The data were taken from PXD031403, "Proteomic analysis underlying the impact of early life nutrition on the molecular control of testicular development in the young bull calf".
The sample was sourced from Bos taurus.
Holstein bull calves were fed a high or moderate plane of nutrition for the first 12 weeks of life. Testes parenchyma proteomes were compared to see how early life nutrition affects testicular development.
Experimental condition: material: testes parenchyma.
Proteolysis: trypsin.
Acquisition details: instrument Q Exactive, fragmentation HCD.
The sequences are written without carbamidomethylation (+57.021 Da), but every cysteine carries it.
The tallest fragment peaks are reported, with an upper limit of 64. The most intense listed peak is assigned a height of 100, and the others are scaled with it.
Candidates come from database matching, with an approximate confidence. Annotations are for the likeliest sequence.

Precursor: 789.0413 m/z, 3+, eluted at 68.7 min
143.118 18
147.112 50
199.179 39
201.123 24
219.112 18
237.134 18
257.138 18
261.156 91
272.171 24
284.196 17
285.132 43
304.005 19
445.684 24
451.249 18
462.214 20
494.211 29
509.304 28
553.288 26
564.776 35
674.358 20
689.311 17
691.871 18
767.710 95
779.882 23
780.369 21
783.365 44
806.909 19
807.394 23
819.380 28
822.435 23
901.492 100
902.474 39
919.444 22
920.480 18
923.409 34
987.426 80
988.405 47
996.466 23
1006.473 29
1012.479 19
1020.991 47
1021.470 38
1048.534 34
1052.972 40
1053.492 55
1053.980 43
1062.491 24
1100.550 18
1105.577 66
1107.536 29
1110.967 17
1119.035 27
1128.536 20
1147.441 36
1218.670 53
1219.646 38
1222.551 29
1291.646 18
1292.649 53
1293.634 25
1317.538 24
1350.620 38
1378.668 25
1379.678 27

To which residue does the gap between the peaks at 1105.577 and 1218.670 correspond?
The distance between the peaks is 113.093, which fits the residue mass of leucine or isoleucine (L/I), 113.084.

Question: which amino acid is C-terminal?
Lysine (K).

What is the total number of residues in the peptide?
19 residues.

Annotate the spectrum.
147.112: y1
261.156: y2
445.684: y7 2+
987.426: y8
494.211: y8 2+
1147.441: y9
1317.538: y11
674.358: b5
901.492: b7
451.249: b7 2+
1105.577: b9
553.288: b9 2+
1218.670: b10
1378.668: b11
806.909: b13 2+
1052.972: b17 2+
689.311: y6-CH4SO
462.214: y8-CH4SO 2+
767.710: precursor-CH4SO 3+
783.365: precursor-NH3 3+
1379.678: b11 M+1

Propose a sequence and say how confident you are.
RFIQENIFGICPHM(+15.99)TEDNK
Match probability: 99%
Other possibilities: none

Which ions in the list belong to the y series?
y1, y2, y7, y8, y9 and y11.

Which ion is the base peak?
Peak m/z 901.492 -> b7: the first 7 residues (RFIQENI), charge 1+.

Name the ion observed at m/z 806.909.
That's b13 2+ at m/z 806.909, in other words the first 13 residues (RFIQENIFGICPH), charge 2+.

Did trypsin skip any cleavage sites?
1, namely after R1.